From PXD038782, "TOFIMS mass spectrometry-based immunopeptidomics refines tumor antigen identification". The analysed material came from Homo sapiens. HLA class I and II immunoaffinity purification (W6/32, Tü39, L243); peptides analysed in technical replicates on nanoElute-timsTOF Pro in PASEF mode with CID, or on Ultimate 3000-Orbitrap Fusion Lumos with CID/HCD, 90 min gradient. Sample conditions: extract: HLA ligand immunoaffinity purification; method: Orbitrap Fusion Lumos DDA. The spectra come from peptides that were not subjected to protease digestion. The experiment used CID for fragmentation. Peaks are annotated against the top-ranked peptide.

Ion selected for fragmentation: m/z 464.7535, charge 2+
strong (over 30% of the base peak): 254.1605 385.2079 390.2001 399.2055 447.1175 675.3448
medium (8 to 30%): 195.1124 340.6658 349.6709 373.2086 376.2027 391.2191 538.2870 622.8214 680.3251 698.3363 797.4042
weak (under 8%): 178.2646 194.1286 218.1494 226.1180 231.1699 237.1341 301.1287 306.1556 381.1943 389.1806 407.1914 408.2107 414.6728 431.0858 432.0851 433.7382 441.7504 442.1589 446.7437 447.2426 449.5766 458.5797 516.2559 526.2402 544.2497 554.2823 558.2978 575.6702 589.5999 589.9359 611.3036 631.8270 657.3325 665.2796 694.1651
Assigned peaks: y2 = 231.1699 | b2-NH3 = 237.1341 | b2 = 254.1605 | HY internal = 301.1287 | b5++ = 306.1556 | b6-H2O++ = 340.6658 | b6++ = 349.6709 | b3-H2O = 373.2086 | b7-H2O++ = 390.2001 | b3 = 391.2191 | b7++ = 399.2055 | YGSV internal = 407.1914 | y5 = 538.2870 | b4 = 554.2823 | b5 = 611.3036 | y6-H2O = 657.3325 | y6 = 675.3448 | b6-H2O = 680.3251 | b6 = 698.3363 | b7 = 797.4042
Leading candidate: RPHYGSVL, probability 0.98
PTMs: none | Formula: C42H65N13O11 | Monoisotopic mass: 927.4926 Da | Error: -0.2 ppm | Bonds covered: 6 of 7 | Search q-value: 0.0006 | Organism: Homo sapiens | Order taken from the database: R1-P2